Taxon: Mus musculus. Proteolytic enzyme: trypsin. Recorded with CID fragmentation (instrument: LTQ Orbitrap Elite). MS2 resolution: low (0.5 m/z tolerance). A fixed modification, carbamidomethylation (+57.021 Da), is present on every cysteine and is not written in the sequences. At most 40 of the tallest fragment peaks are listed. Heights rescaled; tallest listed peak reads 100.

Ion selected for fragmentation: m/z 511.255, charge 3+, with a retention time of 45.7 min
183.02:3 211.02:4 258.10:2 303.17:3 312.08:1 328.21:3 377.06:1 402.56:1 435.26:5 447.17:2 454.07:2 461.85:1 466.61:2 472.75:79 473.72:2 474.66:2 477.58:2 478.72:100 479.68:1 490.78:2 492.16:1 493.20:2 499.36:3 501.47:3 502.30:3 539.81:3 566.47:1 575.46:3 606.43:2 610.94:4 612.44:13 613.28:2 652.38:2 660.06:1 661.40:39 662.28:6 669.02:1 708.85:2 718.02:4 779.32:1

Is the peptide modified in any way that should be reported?
Yes. Mods: phosphorylation on S10.

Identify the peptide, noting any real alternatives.
PLTAAPVEAS(ph)PDRK (0.99)

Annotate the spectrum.
303.17 -> y2 | 539.81 -> y9++ | 575.46 -> y10++ | 610.94 -> y11++ | 661.40 -> y12++ | 718.02 -> y13++ | 211.02 -> b2 | 454.07 -> b5 | 612.44 -> y12-H3PO4++ | 183.02 -> a2 | 478.72 -> precursor-H3PO4+++

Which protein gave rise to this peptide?
Rab11 family-interacting protein 5 (Rab11fip5, Q8R361), residues 521 to 534.

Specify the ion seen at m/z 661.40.
The signal at m/z 661.40 is annotated y12++: the last 12 residues (TAAPVEASPDRK), charge 2+.

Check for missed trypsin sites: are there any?
The count is 1, after R13.

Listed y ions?
y2, y9, y10, y11, y12 and y13.